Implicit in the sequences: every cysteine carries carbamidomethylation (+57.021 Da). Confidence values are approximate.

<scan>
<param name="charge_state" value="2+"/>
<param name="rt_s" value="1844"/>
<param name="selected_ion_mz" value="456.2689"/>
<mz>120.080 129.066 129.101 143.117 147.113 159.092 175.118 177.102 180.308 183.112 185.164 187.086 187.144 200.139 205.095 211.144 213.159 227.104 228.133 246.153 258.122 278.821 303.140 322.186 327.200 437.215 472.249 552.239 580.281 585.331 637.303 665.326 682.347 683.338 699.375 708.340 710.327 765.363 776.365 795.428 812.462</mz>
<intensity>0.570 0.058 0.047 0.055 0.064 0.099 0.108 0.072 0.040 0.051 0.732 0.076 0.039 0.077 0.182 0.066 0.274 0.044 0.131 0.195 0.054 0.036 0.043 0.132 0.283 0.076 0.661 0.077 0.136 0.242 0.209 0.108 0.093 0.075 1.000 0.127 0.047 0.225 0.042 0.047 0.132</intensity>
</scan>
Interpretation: VLNLPEAR (confidence 99%)
Molecular formula: C40H70N12O12; Calculated mass: 910.5236 Da; Mass error: -0.4 ppm; Backbone bonds with an ion: 6 of 7; Precursor neutral mass: 910.523 Da; Order not shown by the fragments: P5-E6
Annotation: 175.118 (y1), 185.164 (a2), 200.139 (int(LN-CO)), 211.144 (int(LP)), 213.159 (b2), 228.133 (int(LN)), 246.153 (y2), 327.200 (b3), 472.249 (y4), 585.331 (y5), 682.347 (y6-NH3), 699.375 (y6), 795.428 (y7-NH3), 812.462 (y7)

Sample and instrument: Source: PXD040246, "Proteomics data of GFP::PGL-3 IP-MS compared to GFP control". Derived from Caenorhabditis elegans. Experimental condition: material: embryos; treatment: heat stress (26 °C); extract: GFP-Trap immunoprecipitation. Proteins were proteolysed with trypsin. How were the spectra acquired? On Orbitrap Exploris 480, using HCD.